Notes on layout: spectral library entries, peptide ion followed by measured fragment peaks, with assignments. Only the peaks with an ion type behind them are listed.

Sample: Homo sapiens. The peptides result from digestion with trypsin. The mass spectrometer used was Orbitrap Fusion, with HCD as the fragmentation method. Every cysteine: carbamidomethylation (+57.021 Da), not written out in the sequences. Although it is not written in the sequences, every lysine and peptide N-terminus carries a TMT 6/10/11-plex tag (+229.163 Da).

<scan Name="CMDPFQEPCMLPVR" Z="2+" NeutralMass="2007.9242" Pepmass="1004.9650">
<mz_array>101.071 120.080 175.119 230.170 354.213 362.206 371.239 373.186 389.131 390.201 467.298 484.323 493.246 502.217 521.242 615.366 636.268 733.322 852.393 872.447 880.392 980.447 996.463 996.959 1001.493 1008.450 1109.496 1112.528 1129.555 1137.492 1138.491 1356.654 1373.669 1488.695 1525.604 1619.731 1638.699</mz_array>
<intensity_array>210 296 1315 3029 998 1018 1044 218 418 2135 225 320 402 469 890 220 10000 176 362 2999 664 207 463 884 557 852 340 262 311 1827 1941 220 6124 326 197 238 221</intensity_array>
<ann>"Imm-Q" "Imm-F" "y_1" "whole tag" "y_3-NH3" "a_1" "y_3" "internal PFQ" "internal PCM" "b_1" "y_4-NH3" "y_4" "a_2" "internal PCML" "b_2" "y_5" "b_3" "b_4" "a_5" "y_7" "b_5" "a_6" "parent-NH3^2+" "parent-NH3^2+ 13C" "y_8" "b_6" "a_7" "y_9-NH3" "y_9" "b_7" "b_7 13C" "y_11-NH3" "y_11" "y_12" "b_10" "y_13" "b_11"</ann>
</scan>
How sure: 99%